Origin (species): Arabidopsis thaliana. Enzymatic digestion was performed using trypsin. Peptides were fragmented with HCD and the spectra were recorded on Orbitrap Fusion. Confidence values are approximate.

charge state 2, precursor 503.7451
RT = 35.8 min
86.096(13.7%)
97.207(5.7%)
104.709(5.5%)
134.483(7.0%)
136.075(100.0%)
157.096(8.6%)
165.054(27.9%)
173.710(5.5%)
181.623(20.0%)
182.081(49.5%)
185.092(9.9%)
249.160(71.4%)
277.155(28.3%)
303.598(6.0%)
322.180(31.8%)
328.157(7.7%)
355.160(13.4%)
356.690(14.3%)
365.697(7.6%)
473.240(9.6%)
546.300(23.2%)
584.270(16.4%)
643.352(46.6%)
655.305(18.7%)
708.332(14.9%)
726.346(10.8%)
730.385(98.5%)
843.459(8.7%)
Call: TPEQQAAVY (confidence 99%)
Chemical formula: C44H67N11O16; Calculated monoisotopic mass: 1005.4767 Da; Observed mass: 1005.476 Da; Termini: one end was not made by the enzyme; Order taken from the database: T1-E3
Peak annotations: 136.075: Y immonium | 182.081: y1 | 328.157: b3 | 355.160: internal-PEQ | 584.270: b5 | 655.305: b6 | 708.332: b7-H2O | 726.346: b7